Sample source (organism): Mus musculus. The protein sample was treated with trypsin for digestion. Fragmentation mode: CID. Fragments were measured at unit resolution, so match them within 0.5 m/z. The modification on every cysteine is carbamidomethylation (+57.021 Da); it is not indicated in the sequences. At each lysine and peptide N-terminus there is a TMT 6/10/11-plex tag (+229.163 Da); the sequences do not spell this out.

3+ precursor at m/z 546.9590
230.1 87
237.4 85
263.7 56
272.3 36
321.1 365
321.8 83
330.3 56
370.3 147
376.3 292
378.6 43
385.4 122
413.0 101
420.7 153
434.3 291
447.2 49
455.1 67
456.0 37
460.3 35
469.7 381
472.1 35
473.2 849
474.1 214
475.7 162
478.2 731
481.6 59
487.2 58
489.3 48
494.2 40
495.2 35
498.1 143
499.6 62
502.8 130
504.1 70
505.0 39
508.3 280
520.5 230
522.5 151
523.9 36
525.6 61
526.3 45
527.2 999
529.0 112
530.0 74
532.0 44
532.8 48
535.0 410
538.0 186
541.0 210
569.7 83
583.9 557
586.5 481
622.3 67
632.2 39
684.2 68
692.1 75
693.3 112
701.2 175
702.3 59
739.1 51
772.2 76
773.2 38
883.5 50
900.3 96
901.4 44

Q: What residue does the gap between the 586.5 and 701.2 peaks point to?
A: Spacing 114.7 -> aspartate (D), residue mass 115.0.

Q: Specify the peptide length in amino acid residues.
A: Its length is 10 residues.

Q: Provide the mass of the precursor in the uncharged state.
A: 1637.855 Da [(m/z − 1.00728) × 3].

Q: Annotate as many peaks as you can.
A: 376.3 (y1) | 473.2 (y2) | 237.4 (y2(2+)) | 586.5 (y3) | 701.2 (y4) | 508.3 (y7(2+)) | 370.3 (b4(2+)) | 434.3 (b5(2+)) | 469.7 (b6(2+)) | 527.2 (b7(2+)) | 583.9 (b8(2+)) | 526.3 (b3-98) | 263.7 (b3-98(2+)) | 321.1 (b4-98(2+)) | 385.4 (b5-98(2+)) | 420.7 (b6-98(2+)) | 478.2 (b7-98(2+)) | 535.0 (b8-98(2+)) | 541.0 (precursor-18(3+)) | 474.1 (y2+i) | 702.3 (y4+i)

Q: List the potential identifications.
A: RAS(+79.97)DQADLPK 99%

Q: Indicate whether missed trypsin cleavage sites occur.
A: No cut occurred after R1, so the count is 1.